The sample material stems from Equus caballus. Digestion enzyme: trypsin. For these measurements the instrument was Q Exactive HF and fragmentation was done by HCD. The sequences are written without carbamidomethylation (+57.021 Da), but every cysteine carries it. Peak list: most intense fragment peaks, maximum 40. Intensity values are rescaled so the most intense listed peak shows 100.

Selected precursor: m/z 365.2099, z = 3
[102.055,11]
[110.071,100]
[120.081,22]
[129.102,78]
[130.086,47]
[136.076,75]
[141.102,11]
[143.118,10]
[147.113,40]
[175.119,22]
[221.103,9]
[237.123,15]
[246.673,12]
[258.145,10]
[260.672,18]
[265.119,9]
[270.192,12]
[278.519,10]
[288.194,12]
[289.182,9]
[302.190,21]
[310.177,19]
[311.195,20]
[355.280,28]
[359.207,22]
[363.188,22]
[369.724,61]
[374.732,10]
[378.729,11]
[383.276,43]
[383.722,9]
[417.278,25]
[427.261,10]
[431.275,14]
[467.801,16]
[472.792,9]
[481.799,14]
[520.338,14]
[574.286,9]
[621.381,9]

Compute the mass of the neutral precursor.
A neutral mass of 1092.608 Da follows from (m/z − 1.00728) × 3.

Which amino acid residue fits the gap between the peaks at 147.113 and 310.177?
Gap of 163.064 observed, consistent with residue mass 163.063 for tyrosine (Y).

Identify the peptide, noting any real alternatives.
RILHTYYK [99%]

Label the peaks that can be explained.
110.071  imm(H)
129.102  y1-H2O
136.076  imm(Y)
130.086  y1-NH3
383.276  b3
147.113  y1
355.280  a3
359.207  parent-H2O 3+
302.190  b5-H2O 2+
311.195  b5 2+
310.177  y2
260.672  b4 2+
237.123  y3 2+
520.338  b4
270.192  b2
621.381  b5
383.722  b6-H2O 2+
574.286  y4
265.119  int. TY

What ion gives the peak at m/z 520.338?
The annotation at m/z 520.338 is b4, which stands for the first 4 residues (RILH), charge 1+.

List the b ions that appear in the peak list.
b2, b3, b4 and b5.

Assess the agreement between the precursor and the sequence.
The theoretical value, m/z 365.2099, yields a relative error of -0.1 ppm.